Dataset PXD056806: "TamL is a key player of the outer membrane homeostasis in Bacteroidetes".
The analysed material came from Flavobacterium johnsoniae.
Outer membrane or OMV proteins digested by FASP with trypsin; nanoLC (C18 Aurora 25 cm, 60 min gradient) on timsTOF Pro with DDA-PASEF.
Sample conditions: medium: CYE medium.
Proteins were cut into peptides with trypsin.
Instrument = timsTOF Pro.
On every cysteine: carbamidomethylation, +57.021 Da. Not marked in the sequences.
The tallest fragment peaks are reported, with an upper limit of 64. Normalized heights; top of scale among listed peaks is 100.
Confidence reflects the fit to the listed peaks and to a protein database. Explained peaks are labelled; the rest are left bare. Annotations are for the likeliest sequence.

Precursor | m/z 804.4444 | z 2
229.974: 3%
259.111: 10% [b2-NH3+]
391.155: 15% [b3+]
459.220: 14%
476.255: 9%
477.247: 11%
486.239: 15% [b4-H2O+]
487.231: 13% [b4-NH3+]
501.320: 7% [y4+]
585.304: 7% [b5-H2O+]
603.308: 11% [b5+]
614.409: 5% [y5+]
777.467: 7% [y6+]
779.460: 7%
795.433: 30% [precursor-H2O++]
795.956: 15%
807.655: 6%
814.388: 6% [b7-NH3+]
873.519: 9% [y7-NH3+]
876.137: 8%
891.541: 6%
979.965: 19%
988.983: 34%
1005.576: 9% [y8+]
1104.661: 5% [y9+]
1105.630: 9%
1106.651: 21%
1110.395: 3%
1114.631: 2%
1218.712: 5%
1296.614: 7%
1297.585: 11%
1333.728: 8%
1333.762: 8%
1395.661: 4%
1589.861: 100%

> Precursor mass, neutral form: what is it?
Neutral mass: 1606.874 Da; formula: (m/z − 1.00728) × 2.

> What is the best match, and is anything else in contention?
QFDIVDLYITKPR
Reliability: 99%

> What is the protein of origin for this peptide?
Uncharacterized protein (BKM63_07670, A0A1J7BVU3), residues 443 to 455.

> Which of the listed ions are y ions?
y4, y5, y6, y8 and y9.

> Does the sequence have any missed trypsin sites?
No missed sites.

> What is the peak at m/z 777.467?
m/z 777.467 is assigned as y6+, that is, the last 6 residues (YITKPR), charge 1+.